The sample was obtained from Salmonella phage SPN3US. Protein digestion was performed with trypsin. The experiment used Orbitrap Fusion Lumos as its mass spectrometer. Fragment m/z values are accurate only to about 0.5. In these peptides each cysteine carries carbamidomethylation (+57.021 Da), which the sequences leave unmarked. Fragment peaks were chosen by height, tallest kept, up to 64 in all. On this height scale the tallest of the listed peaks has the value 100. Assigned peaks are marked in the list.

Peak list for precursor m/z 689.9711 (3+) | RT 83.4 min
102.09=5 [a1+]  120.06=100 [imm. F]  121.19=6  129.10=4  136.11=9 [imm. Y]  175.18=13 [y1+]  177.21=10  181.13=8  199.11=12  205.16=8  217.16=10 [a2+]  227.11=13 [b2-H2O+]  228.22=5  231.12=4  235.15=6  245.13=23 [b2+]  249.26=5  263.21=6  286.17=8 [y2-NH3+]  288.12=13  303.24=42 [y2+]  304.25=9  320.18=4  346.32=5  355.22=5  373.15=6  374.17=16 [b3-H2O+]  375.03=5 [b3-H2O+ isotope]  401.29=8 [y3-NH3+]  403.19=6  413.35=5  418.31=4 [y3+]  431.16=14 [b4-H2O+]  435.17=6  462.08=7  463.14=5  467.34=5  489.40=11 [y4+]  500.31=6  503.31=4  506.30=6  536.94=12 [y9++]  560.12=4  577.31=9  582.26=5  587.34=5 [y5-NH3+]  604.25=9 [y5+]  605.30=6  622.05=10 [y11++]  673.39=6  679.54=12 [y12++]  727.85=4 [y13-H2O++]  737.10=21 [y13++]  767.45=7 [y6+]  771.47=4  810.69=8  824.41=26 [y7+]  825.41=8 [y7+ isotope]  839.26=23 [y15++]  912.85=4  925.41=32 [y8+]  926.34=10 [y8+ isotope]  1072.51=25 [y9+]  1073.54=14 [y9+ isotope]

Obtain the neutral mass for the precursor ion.
Taking the proton mass 1.00728 off the m/z and then multiplying by 3 gives 2066.891 Da.

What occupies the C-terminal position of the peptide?
Arginine, i.e. R.

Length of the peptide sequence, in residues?
18 residues long.

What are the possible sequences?
EDFGFDDGLFTGYDADKR
Est. probability: 99%

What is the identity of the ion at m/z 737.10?
The ion y13++ gives the peak at m/z 737.10; it corresponds to the last 13 residues (DDGLFTGYDADKR), charge 2+.